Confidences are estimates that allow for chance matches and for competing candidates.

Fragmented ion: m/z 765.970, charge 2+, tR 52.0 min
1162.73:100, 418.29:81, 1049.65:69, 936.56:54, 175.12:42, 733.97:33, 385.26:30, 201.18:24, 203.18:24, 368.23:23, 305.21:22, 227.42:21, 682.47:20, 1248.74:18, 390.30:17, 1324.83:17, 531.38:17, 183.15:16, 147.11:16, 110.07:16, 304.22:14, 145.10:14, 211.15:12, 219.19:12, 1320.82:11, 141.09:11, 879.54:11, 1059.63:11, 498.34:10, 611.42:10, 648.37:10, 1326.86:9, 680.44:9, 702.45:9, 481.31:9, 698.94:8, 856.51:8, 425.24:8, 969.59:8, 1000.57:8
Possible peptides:
* [+304.2054]-LIGNM[+15.9949]ALLPIR (prob. 0.99)
Monoisotopic mass: 1529.9270 Da | Share of listed intensity explained: 51% | Backbone bonds with an ion: 8 of 10 | Neutral mass: 1529.925 Da | Order not shown by the fragments: G3-N4, P9-I10
Ions assigned: y1 = 175.12, y3-NH3 = 368.23, y3 = 385.26, a1 = 390.30, b1 = 418.29, y4-NH3 = 481.31, y4 = 498.34, b2 = 531.38, y5 = 611.42, y6 = 682.47, b4 = 702.45, precursor-CH4SO^2 = 733.97, y8-CH4SO = 879.54, y9-CH4SO = 936.56, y9 = 1000.57, y10-CH4SO = 1049.65

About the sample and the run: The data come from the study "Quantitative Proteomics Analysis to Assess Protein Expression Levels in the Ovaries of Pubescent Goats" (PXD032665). Sample source (organism): Capra hircus. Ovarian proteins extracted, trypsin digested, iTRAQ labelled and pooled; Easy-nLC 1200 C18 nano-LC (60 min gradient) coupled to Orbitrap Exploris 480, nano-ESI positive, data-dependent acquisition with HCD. Sample conditions: strain: Anhui white goat; material: ovary; itraq mix: prepubertal and pubertal ovaries. The proteins had been digested by trypsin.